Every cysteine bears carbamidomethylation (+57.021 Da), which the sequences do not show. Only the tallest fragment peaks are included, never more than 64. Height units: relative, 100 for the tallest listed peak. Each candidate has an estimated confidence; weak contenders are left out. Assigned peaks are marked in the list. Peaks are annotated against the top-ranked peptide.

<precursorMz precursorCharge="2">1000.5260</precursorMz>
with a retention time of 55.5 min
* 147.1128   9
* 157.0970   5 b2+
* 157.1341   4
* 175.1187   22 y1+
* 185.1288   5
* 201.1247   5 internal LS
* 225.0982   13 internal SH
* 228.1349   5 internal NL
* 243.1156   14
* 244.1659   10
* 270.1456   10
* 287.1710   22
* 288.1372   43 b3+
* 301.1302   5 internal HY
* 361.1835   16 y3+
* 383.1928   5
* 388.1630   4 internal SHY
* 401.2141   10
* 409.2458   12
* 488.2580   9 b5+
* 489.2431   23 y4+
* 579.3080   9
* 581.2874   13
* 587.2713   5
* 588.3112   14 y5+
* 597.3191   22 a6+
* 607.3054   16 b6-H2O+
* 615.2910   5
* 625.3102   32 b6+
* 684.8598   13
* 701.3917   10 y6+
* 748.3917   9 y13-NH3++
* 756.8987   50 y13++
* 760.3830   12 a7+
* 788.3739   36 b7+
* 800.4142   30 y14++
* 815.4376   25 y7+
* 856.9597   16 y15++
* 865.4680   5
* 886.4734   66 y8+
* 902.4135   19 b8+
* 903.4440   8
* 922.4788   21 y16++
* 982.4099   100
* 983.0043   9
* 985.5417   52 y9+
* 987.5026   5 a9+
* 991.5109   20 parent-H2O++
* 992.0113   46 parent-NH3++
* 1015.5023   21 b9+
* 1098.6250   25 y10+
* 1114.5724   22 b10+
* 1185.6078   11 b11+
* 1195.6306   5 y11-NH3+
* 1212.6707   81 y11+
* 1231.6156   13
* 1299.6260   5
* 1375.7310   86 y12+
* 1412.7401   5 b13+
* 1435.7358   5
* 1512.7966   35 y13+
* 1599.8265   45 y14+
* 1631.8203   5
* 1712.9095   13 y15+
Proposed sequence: GVMLSHYNLVANLVQGER, 99%
Calculated monoisotopic mass: 1999.0309 Da; Precursor mass error: +3.3 ppm; Share of listed intensity explained: 77%; Backbone bonds with an ion: 15 of 17; Observed mass: 1999.037 Da

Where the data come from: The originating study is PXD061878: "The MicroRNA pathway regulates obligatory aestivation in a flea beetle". The sample was prepared from Psylliodes chrysocephalus. Sample details: material: whole body, adult females (pool of 4). Protein cleavage by trypsin. Instrument = Q Exactive; fragmentation = HCD.